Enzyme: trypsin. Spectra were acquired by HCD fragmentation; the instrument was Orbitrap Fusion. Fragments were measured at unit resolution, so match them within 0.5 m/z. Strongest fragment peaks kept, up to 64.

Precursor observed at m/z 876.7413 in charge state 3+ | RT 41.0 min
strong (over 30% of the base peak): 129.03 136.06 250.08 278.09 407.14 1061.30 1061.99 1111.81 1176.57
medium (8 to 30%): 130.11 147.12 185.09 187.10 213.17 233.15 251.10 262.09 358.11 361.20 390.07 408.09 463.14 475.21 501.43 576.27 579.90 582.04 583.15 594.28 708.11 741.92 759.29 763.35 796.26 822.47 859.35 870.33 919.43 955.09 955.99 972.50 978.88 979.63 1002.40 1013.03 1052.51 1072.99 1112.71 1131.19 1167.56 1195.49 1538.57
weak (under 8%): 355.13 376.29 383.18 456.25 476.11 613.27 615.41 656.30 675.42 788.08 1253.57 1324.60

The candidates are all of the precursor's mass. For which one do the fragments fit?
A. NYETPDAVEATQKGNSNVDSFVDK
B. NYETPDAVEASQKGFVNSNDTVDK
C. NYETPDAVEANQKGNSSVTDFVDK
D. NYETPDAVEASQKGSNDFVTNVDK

D, that is, NYETPDAVEASQKGSNDFVTNVDK.

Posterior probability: 0.99
What each peak is:
ion	m/z
y1	147.12
y2	262.09
y3	361.20
y4	475.21
y5	576.27
y6	675.42
y7	822.47
y11	1195.49
y14	1538.57
y17+++	613.27
y18++	955.09
y20++	1061.30
y21++	1111.81
b2	278.09
b3	407.14
y1-H2O	129.03
b3-NH3	390.07
b9-NH3	1002.40
a2	250.08
a7	763.35
y17++ or y8-H2O	919.43
imm Y	136.06
b3 isotope	408.09